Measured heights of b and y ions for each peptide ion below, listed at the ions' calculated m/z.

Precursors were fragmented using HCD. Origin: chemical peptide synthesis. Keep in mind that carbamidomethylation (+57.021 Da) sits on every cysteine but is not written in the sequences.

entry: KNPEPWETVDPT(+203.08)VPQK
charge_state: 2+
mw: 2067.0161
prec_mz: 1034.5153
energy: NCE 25
x: [243.1452,372.2242,469.2405,471.2926,872.4724,913.4464,970.4678,1081.5312,1196.5582,1599.7900]
RelativeIntensity: [0.090,1.000,0.380,0.050,0.570,0.270,0.190,0.060,0.940,0.080]
ion: ["b2","y3","b4","y4","y6","y14^2+","y15^2+","b9","b10","y12"]

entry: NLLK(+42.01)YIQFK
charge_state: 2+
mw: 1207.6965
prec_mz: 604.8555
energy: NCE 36
x: [147.1128,228.1343,294.1812,341.2183,422.2398,511.3239,535.3239,698.3872,868.4927,981.5768]
RelativeIntensity: [0.450,1.000,0.840,0.540,0.600,0.080,0.460,0.610,0.650,0.490]
ion: ["y1","b2","y2","b3","y3","b4","y4","y5","y6","y7"]

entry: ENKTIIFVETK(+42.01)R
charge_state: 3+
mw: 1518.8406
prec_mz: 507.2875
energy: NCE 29
x: [175.1190,244.0928,337.6952,345.2245,411.2294,446.2722,473.2354,575.3148,586.3195,674.3832,699.4036,821.4516,846.4720]
RelativeIntensity: [0.070,0.010,0.050,0.060,0.030,0.360,0.020,1.000,0.110,0.570,0.120,0.370,0.100]
ion: ["y1","b2","y5^2+","y2","y6^2+","y3","b4","y4","b5","y5","b6","y6","b7"]

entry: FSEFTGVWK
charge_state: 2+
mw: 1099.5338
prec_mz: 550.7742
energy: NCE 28
x: [147.1128,235.1077,333.1921,364.1503,432.2605,489.2820,590.3297,737.3981,866.4407,953.4727]
RelativeIntensity: [0.120,0.370,0.280,0.100,0.050,0.190,0.320,0.610,0.900,1.000]
ion: ["y1","b2","y2","b3","y3","y4","y5","y6","y7","y8"]

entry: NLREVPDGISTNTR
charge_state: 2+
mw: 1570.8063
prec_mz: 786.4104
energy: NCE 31
x: [175.1190,228.1343,276.1666,384.2354,390.2096,441.2274,480.7409,491.2572,513.2780,541.2855,578.2892,612.3464,672.8469,729.3890,748.3948,824.4261,863.4218,881.4476,960.4745,994.5316,1059.5430,1081.5636,1182.6113,1188.5854,1296.6543,1397.7019]
RelativeIntensity: [0.120,0.060,0.030,0.090,0.010,0.130,0.020,0.030,0.070,0.010,0.050,0.170,0.060,0.050,1.000,0.850,0.020,0.040,0.390,0.080,0.090,0.040,0.020,0.110,0.030,0.020]
ion: ["y1","b2","y2","b3","y3","b8^2+","y9^2+","y4","b4","b10^2+","y5","b5","y12^2+","y13^2+","y7","b7","y8","b8","y9","b9","y10","b10","b11","y11","b12","b13"]